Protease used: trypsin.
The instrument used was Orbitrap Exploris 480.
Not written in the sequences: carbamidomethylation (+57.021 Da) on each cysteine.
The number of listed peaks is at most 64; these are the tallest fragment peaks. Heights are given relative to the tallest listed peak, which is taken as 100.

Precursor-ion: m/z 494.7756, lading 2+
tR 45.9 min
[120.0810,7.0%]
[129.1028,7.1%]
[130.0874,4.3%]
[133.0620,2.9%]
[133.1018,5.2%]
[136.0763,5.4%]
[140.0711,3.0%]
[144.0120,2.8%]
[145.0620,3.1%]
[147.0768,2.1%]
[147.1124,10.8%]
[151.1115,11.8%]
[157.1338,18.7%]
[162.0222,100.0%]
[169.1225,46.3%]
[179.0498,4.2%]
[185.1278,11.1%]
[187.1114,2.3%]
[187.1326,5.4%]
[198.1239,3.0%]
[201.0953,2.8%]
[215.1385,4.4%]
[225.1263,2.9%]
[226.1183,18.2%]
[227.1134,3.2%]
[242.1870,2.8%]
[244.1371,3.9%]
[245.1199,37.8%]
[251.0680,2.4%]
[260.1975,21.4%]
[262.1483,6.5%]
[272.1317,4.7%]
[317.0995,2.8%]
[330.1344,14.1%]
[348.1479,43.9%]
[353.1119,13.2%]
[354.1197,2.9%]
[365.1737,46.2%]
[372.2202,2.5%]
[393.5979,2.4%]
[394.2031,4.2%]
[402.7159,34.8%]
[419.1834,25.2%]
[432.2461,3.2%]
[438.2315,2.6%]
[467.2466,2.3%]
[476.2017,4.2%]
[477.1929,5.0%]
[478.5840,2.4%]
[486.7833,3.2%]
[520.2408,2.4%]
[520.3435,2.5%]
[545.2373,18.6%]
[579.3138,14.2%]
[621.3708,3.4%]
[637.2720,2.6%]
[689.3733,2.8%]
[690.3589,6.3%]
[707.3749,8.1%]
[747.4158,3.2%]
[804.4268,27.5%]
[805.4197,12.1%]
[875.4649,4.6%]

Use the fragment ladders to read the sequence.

Given a precursor m/z of 494.7756 and a charge of 2+, the neutral mass equals 987.537 Da.

y series read C-terminus first; origin at water plus a proton (19.018):
y1 147.1124: +128.0946 = K
y2 260.1975: +113.0851 = L/I
y4 432.2461: +172.0486 = maybe D + G; order not shown
y5 579.3138: +147.0677 = F
y6 707.3749: +128.0611 = Q
y7 804.4268: +97.0519 = P
y8 875.4649: +71.0381 = A
End of the y ladder to MH+: 113.08 = L/I

Sequence with mass gaps: LAPQF[172.0486 Da]LK. I and L are not distinguished.

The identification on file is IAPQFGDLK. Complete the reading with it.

172.0486 Da is GD, whose residues add up to 172.048.
Its calculated mass is 987.539 Da, and the precursor gives 987.537.

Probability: 99%
Assigned peaks: [(120.0810, "imm. F"), (129.1028, "y1-H2O"), (130.0874, "y1-NH3"), (147.1124, "y1"), (157.1338, "a2"), (185.1278, "b2"), (242.1870, "y2-H2O"), (260.1975, "y2"), (394.2031, "y7-NH3++"), (402.7159, "y7++"), (432.2461, "y4"), (438.2315, "y8++"), (545.2373, "PQFGD internal"), (579.3138, "y5"), (707.3749, "y6"), (804.4268, "y7"), (875.4649, "y8")]